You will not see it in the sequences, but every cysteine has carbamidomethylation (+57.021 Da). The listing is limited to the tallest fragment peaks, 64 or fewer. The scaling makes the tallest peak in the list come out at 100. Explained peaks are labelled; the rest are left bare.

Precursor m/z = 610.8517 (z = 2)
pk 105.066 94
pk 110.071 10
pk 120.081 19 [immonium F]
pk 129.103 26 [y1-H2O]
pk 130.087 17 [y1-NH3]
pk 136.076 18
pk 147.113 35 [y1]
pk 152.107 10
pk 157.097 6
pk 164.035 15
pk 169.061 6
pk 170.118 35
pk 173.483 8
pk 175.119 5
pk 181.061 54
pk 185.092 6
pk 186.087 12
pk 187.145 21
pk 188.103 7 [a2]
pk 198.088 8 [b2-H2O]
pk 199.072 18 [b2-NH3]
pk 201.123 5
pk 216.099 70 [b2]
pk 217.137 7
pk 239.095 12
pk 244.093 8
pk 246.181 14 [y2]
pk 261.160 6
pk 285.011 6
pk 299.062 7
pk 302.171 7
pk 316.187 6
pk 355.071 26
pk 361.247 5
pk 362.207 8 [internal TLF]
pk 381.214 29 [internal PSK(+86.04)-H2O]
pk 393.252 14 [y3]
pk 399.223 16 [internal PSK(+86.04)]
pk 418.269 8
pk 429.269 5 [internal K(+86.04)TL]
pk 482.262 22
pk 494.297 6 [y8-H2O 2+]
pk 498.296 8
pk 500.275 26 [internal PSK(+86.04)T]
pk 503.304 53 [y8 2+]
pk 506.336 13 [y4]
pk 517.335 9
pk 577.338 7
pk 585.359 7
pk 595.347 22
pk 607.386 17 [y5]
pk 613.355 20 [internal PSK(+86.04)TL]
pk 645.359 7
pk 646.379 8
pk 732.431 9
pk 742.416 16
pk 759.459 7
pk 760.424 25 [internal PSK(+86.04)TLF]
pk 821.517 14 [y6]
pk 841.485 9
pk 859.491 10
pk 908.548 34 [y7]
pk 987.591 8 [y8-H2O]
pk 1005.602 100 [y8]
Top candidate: SQPSK(+86.04)TLFVK (prob. 90%)
PTMs: hydroxyisobutyrylation on K5
Elemental formula: C56H93N13O17
Precursor mass error: +6.2 ppm

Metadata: The biological material was derived from Mus musculus. The study examines how lactate accumulating during the ischemia stage of ischemic stroke affects brain injury through protein lysine lactylation. Label-free proteome and lactylproteome profiling compared mouse ischemic cortex from sham mice, mice after 6 h ischemia, and mice after 1.5 h ischemia plus 24 h reperfusion, with three replicates per group. Digestion of the proteins employed trypsin. Run on Q Exactive Plus, fragmented with HCD.